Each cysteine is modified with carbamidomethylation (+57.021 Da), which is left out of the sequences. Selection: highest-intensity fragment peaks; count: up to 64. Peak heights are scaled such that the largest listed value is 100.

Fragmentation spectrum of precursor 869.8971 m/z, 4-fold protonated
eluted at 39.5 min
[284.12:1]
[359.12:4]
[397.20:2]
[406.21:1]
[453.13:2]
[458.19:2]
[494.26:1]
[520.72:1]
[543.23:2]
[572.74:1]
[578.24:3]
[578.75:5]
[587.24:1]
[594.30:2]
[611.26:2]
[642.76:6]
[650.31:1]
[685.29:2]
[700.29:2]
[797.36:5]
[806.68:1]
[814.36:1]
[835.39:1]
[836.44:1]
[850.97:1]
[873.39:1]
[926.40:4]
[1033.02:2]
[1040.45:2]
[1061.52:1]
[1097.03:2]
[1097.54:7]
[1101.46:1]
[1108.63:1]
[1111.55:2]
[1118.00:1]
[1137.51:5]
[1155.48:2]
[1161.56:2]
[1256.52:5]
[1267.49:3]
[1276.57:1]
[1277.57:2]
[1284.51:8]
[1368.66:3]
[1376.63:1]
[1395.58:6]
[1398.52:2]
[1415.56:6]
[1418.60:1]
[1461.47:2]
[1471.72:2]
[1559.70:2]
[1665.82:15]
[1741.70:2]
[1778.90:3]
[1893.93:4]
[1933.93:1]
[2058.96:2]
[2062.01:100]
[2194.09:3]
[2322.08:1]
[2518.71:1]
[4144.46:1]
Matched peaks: 406.21 y3 +VCK, 1111.55 y9, 1368.66 y12 +AAD, 1665.82 y15 +PSL, 1778.90 y16 +L, 1893.93 y17 +D, 2062.01 y19 +PA, 1097.03 y20²⁺ +M, 2322.08 y21 +E, 1161.56 y21²⁺, 797.36 b7, 926.40 b8 +E, 1040.45 b9 +N, 520.72 b9²⁺, 1155.48 b10 +D, 578.24 b10²⁺, 1284.51 b11 +E, 642.76 b11²⁺, 1415.56 b12 +M, 1267.49 b11-NH3, 1398.52 b12-NH3, 1256.52 a11, 284.12 PAD internal, 359.12 END internal, 458.19 VEND internal, 494.26 PADLP internal
Leading candidate: SHCIAEVENDEMPADLPSLAADFVESKDVCK
Chance of being right: 0.90
Could also be: none in contention
Modifications: only the fixed ones | Theoretical neutral mass: 3475.5582 Da | Mass error: +0.3 ppm | Cleavages seen: 12 of 30 | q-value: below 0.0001 | Organism: Homo sapiens

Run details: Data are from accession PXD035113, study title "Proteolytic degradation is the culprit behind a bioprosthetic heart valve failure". Organism: Homo sapiens. Digestion: trypsin. Acquisition was done on maXis.